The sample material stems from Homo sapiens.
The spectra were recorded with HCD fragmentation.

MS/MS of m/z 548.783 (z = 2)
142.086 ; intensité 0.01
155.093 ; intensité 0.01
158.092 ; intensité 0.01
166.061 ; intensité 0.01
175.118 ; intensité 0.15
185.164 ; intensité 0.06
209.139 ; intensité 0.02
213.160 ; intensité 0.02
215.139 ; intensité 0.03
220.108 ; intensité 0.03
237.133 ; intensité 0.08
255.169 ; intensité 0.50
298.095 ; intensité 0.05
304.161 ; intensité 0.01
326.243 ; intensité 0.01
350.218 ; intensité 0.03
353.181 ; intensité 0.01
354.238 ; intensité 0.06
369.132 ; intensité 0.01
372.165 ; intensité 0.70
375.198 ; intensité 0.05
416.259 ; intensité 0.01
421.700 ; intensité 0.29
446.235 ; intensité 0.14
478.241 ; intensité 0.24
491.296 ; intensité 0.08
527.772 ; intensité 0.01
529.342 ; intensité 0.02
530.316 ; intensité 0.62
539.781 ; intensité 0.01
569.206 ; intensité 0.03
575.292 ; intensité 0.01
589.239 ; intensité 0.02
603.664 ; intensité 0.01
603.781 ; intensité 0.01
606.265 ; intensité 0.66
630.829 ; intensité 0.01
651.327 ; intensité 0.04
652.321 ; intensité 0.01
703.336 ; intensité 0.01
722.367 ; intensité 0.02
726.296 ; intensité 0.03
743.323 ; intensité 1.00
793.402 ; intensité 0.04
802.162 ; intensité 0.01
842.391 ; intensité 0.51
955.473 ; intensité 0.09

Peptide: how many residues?
Residues: 9.

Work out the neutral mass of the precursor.
1095.551 Da, where the mass equals 2 times (m/z − 1.00728).

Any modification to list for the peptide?
Yes, report acetylation on the N-terminus and carbamidomethylation on C5.

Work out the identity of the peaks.
175.118 = y1 +R; 304.161 = y2 +E; 375.198 = y3 +A; 446.235 = y4 +A; 606.265 = y5 +C(cam); 743.323 = y6 +H; 372.165 = y6++; 842.391 = y7 +V; 421.700 = y7++; 955.473 = y8 +I; 478.241 = y8++; 142.086 = b1 +(ac)-V; 255.169 = b2 +I; 354.238 = b3 +V; 491.296 = b4 +H; 651.327 = b5 +C(cam); 722.367 = b6 +A; 793.402 = b7 +A; 158.092 = y1-NH3; 589.239 = y5-NH3; 726.296 = y6-NH3; 326.243 = a3; 185.164 = internal IV-CO; 209.139 = internal VH-CO; 213.160 = internal IV; 237.133 = internal VH; 298.095 = internal HC(cam); 350.218 = internal IVH; 369.132 = internal HC(cam)A

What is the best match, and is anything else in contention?
(ac)-VIVHC(cam)AAER 99%

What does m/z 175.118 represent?
m/z 175.118 is assigned as y1, that is, the last residue (R), charge 1+.